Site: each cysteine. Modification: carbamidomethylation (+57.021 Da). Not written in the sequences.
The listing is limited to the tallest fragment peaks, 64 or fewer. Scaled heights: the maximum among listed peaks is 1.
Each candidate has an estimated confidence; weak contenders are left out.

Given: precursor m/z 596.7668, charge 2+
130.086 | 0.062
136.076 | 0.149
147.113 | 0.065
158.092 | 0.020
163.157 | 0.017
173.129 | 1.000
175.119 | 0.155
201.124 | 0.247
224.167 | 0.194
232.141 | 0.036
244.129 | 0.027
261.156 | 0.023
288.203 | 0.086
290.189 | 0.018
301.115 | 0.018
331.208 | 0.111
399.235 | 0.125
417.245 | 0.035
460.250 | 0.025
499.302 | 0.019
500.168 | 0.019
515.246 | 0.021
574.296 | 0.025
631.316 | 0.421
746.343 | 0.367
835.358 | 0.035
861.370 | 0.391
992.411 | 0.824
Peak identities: y1 +R at 175.119 | y2 +G at 232.141 | y3 +V at 331.208 | y4 +E at 460.250 | y5 +N at 574.296 | y6 +G at 631.316 | y7 +D at 746.343 | y8 +D at 861.370 | y9 +M at 992.411 | b2 +TV at 201.124 | y1-NH3 at 158.092 | a2 at 173.129 | internal-GNE at 301.115
Likeliest peptide: TVMDDGNEVGR
Est. probability: 99%
Theoretical neutral mass: 1191.5190 Da; Matched intensity: 80%; Order not fixed by the main ion series: T1-V2

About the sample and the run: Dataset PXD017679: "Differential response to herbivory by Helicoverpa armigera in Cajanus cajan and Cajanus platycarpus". The sample is from Cajanus cajan. Conditions of this sample: material: leaf. Protease for the digest: trypsin. Data acquired on Q Exactive HF.